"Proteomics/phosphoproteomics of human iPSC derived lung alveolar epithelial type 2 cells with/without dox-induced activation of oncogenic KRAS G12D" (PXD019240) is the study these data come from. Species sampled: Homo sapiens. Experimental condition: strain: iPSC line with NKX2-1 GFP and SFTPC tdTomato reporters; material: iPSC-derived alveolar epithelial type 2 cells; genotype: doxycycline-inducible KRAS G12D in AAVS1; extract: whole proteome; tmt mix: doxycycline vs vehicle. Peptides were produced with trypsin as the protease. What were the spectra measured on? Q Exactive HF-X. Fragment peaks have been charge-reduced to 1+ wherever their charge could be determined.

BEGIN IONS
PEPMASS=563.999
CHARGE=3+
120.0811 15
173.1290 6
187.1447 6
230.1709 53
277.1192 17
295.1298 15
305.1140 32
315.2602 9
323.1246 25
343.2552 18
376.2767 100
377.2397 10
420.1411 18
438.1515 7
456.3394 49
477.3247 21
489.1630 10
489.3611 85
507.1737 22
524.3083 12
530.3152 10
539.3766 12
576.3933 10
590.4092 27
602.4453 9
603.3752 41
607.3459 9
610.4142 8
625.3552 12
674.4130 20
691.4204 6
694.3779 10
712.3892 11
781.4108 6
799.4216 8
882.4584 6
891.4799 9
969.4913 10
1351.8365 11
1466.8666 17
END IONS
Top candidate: (+229.16)-FFTSSTSLTLK(+229.16)
ID confidence: near certain, 99%
Modified residues: a TMT 6/10/11-plex tag on the N-terminus and a TMT 6/10/11-plex tag on K11
Share of listed intensity explained: 48%
Species: Homo sapiens
Measured neutral mass: 1688.975 Da
Order not fixed by the main ion series: T6-L8
Fragment matches: y1 376.2767, y2 489.3611, y3 590.4092, b1 377.2397, b2 524.3083, b3 625.3552, b4 712.3892, b5 799.4216, b3-H2O 607.3459, b4-H2O 694.3779, b5-H2O 781.4108, b6-H2O 882.4584, b7-H2O 969.4913, imm(F) 120.0811, whole tag 230.1709